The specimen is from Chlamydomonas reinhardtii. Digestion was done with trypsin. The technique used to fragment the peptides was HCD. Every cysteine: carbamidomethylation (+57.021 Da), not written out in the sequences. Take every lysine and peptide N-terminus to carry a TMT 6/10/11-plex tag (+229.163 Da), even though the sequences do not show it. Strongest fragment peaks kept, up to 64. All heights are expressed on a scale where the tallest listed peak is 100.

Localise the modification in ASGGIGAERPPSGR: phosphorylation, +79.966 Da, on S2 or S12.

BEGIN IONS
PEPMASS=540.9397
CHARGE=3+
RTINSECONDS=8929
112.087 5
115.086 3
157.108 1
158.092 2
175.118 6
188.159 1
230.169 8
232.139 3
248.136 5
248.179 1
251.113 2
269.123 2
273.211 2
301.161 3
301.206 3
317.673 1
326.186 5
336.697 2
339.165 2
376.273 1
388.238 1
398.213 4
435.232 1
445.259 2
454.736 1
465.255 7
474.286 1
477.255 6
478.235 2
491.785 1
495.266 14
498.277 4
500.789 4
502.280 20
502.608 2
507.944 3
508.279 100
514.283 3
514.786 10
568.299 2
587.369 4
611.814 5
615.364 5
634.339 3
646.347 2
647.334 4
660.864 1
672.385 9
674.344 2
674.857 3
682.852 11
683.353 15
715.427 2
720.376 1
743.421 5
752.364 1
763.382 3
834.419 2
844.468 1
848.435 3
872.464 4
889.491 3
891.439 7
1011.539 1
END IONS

The modified residue is S12: ASGGIGAERPPS(ph)GR. The ion evidence from b4 at 502.280, b9(2+) at 514.786 and b6 at 672.385 matches a modified S12 and not a modification on S2.

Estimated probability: 99%
Identified fragments:
  112.087 immonium R-NH3
  157.108 y1-H2O
  158.092 y1-NH3
  175.118 y1
  230.169 tag ion
  232.139 y2
  248.136 y5-H3PO4(2+)
  273.211 a1
  301.161 y3-H3PO4
  301.206 b1
  326.186 y6-H3PO4(2+)
  388.238 b2
  398.213 y4-H3PO4
  445.259 b3
  454.736 y9-H3PO4(2+)
  474.286 a4
  495.266 y5-H3PO4
  502.280 b4
  508.279 prec-H3PO4(3+)
  514.786 b9(2+)
  568.299 y12-H3PO4(2+)
  587.369 a5
  611.814 y13-H3PO4(2+)
  615.364 b5
  646.347 b12-H3PO4(2+)
  672.385 b6
  674.857 b13-H3PO4(2+)
  715.427 a7
  743.421 b7
  844.468 a8
  872.464 b8
  1011.539 b9-NH3